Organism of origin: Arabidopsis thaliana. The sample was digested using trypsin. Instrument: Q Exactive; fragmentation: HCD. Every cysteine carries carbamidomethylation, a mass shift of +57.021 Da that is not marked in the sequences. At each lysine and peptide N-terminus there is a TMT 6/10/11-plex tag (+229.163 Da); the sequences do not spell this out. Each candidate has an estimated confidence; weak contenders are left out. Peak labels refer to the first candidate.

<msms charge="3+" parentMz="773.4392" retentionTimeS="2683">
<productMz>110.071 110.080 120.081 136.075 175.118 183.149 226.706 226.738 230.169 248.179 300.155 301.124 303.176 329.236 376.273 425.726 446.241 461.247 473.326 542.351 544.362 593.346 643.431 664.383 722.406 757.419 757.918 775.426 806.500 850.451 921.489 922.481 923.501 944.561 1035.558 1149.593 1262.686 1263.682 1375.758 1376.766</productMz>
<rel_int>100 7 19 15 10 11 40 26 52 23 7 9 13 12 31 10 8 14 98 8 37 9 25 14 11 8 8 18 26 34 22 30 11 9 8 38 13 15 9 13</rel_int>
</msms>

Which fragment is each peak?
ion	m/z
y(1)	376.273
y(2)	473.326
y(3)	544.362
y(4)	643.431
y(5)	806.500
b(1)	329.236
b(3)	593.346
b(4)	664.383
b(6)	850.451
b(7)	921.489
b(9)	1149.593
b(10)	1262.686
b(11)	1375.758
b(15) 2+	923.501
int AID	300.155
int HY	301.124
imm. H	110.071
imm. Y	136.075
whole tag	230.169
b(10) isotope	1263.682
b(11) isotope	1376.766

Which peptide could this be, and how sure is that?
1. VYTAGEAIDLLHYVAPK: 99%

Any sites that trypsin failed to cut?
No site was missed.

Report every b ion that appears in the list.
b1, b3, b4, b6, b7, b9, b10, b11 and b15.